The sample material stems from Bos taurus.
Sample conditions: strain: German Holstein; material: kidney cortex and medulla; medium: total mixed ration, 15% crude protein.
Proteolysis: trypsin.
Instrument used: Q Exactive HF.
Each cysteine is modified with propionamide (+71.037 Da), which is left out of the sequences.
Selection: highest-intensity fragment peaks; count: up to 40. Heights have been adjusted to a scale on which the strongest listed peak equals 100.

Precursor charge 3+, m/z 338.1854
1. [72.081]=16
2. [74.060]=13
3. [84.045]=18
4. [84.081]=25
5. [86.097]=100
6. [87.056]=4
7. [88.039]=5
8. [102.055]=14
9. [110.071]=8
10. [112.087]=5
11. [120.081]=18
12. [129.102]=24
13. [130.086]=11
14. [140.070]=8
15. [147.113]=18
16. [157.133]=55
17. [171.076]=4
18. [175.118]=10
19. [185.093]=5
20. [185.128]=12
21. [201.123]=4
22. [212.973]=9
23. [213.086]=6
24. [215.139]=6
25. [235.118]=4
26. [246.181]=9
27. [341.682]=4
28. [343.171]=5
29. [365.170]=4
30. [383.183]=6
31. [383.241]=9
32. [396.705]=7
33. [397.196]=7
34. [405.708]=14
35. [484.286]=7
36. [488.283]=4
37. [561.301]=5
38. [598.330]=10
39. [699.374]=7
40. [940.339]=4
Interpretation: ALETNTHVK
ID confidence: almost certain
Modified residues: none
Explained intensity: 75%
Bond coverage: 7 of 8
Measured neutral mass: 1011.534 Da
Stretches of unproven order: A1-L2
Explained peaks: 147.113 = y1 | 74.060 = y1++ | 246.181 = y2 | 383.241 = y3 | 484.286 = y4 | 598.330 = y5 | 699.374 = y6 | 185.128 = b2 | 129.102 = y1-H2O | 130.086 = y1-NH3 | 341.682 = y6-NH3++ | 405.708 = y7-H2O++ | 157.133 = a2 | 72.081 = imm(V) | 84.045 = imm(E-H2O) | 84.081 = imm(K-NH3) | 86.097 = imm(L/I) | 87.056 = imm(N) | 102.055 = imm(E) | 110.071 = imm(H)